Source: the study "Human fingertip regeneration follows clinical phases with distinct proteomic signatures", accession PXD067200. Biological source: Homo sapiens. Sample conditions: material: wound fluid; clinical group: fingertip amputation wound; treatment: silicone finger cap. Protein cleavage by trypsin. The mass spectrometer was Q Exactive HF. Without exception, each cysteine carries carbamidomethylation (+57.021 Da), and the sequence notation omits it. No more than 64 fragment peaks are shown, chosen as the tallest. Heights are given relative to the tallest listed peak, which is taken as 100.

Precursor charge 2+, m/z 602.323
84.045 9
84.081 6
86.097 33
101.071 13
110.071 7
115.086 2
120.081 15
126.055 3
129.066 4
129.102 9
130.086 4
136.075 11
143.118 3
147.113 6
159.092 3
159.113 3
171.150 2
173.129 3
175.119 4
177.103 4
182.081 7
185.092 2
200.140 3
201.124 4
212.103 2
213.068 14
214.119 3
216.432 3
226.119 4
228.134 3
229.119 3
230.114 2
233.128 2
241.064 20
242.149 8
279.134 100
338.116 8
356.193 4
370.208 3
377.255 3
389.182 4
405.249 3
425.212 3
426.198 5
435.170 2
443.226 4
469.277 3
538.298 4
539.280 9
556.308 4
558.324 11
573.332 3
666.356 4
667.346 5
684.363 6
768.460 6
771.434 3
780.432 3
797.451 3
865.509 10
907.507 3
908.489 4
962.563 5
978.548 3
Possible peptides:
#1 QTVNLQLQPY, probability 0.99
Modified residues: none; Molecular formula: C54H86N14O17; Share of listed intensity explained: 61%; Backbone bonds with an ion: 7 of 9; From protein: Apolipoprotein B-100 (APOB, P04114); Residues: 1782-1791; Peptide ends: one end was not made by the enzyme; Order taken from the database: Q1-T2, V3-N4
Fragment assignments: 84.045 -> imm. Q-NH3, 86.097 -> imm. L/I, 101.071 -> a1, 136.075 -> imm. Y, 173.129 -> int. TV-CO, 182.081 -> y1, 200.140 -> int. NL-CO, 201.124 -> int. TV, 212.103 -> b2-H2O, 214.119 -> int. VN, 226.119 -> int. QP, 228.134 -> int. NL, 230.114 -> b2, 242.149 -> int. LQ, 279.134 -> y2, 356.193 -> int. NLQ, 370.208 -> int. QLQ, 389.182 -> y3-H2O, 425.212 -> b4-H2O, 426.198 -> b4-NH3, 443.226 -> b4, 469.277 -> int. NLQL, 538.298 -> b5-H2O, 539.280 -> b5-NH3, 556.308 -> b5, 666.356 -> b6-H2O, 667.346 -> b6-NH3, 684.363 -> b6, 780.432 -> b7-NH3, 797.451 -> b7, 907.507 -> b8-H2O, 908.489 -> b8-NH3